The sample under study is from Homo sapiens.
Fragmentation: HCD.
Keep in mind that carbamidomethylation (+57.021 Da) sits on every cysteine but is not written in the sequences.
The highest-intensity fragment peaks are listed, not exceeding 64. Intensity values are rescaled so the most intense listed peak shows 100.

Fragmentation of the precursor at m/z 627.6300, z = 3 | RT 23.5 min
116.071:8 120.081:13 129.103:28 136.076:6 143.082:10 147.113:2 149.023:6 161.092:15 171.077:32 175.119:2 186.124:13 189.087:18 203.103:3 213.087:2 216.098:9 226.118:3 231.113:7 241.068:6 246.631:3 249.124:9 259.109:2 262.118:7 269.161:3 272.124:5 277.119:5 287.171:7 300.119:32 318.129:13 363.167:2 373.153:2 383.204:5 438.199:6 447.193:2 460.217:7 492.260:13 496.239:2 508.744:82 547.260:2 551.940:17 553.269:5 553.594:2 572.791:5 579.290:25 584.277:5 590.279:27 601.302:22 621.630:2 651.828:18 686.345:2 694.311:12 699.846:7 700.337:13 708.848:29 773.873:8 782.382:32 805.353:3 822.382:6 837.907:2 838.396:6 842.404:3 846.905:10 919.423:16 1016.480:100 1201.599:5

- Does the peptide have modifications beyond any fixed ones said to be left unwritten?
  No, nothing to report.

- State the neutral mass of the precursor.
  1879.868 Da, which is the difference m/z − 1.00728 multiplied by 3.

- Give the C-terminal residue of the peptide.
  R, arginine.

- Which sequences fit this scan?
  1. STEFNTGKPPQDSPYGR (99%)

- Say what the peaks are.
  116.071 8 ?
120.081 13 immonium F
129.103 28 ?
136.076 6 immonium Y
143.082 10 ?
147.113 2 ?
149.023 6 ?
161.092 15 a2
171.077 32 b2-H2O
175.119 2 y1
186.124 13 internal GK
189.087 18 b2
203.103 3 ?
213.087 2 ?
216.098 9 internal NT
226.118 3 internal PQ
231.113 7 ?
241.068 6 ?
246.631 3 y4++
249.124 9 internal EF-CO
259.109 2 internal EF-H2O
262.118 7 internal FN
269.161 3 internal TGK-H2O
272.124 5 ?
277.119 5 internal EF
287.171 7 internal TGK
300.119 32 b3-H2O
318.129 13 b3
363.167 2 internal FNT
373.153 2 ?
383.204 5 ?
438.199 6 internal PPQD
447.193 2 b4-H2O
460.217 7 y8++
492.260 13 y4
496.239 2 ?
508.744 82 y9++
547.260 2 ?
551.940 17 ?
553.269 5 ?
553.594 2 ?
572.791 5 y10++
579.290 25 y5
584.277 5 ?
590.279 27 ?
601.302 22 y11++
621.630 2 precursor-H2O+++
651.828 18 y12++
686.345 2 ?
694.311 12 y6
699.846 7 y13-H2O++
700.337 13 y13-NH3++
708.848 29 y13++
773.873 8 y14-NH3++
782.382 32 y14++
805.353 3 y7-NH3
822.382 6 y7
837.907 2 y15-H2O++
838.396 6 y15-NH3++
842.404 3 ?
846.905 10 y15++
919.423 16 y8
1016.480 100 y9
1201.599 5 y11

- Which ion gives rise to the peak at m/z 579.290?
  The ion y5 gives the peak at m/z 579.290; it corresponds to the last 5 residues (SPYGR), charge 1+.

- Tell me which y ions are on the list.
  y1, y4, y5, y6, y7, y8, y9, y10, y11, y12, y13, y14 and y15.

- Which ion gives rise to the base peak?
  m/z 1016.480 is y9: the last 9 residues (PPQDSPYGR), charge 1+.

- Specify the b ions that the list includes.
  b2 and b3.